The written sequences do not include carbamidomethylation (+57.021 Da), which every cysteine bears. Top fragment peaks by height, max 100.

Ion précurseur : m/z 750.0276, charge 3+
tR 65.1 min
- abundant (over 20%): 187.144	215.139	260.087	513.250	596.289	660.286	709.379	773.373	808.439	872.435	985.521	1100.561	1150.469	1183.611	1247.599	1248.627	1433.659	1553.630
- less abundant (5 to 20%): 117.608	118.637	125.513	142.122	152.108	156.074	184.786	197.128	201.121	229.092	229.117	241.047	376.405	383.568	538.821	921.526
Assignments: 513.250 (y4) | 660.286 (y5 +M(ox)) | 773.373 (y6 +I) | 872.435 (y7 +V) | 985.521 (y8 +L) | 1100.561 (y9 +D) | 1247.599 (y10 +F) | 1433.659 (y12 +GE) | 215.139 (b2 +IT) | 596.289 (y5-CH4SO) | 808.439 (y7-CH4SO) | 921.526 (y8-CH4SO) | 1183.611 (y10-CH4SO) | 197.128 (b2-H2O) | 187.144 (a2) | 201.121 (int. DI-CO) | 229.092 (int. NN) | 229.117 (int. DI) | 260.087 (int. SGD)
Leading candidate: ITSGDINNGEFDLVIM(ox)SNHR - 90%
PTMs: oxidation on M16 | Precursor mass error: +0.9 ppm | Cleavages seen: 9 of 19 | Observed mass: 2247.061 Da | Order not shown by the fragments: I1-T2, S3-N8, G9-E10, S17-R20

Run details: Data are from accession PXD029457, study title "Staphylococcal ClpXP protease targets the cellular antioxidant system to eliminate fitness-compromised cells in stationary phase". The material is from Staphylococcus aureus. For digestion, trypsin was used. The measurements were made on Orbitrap Fusion Lumos.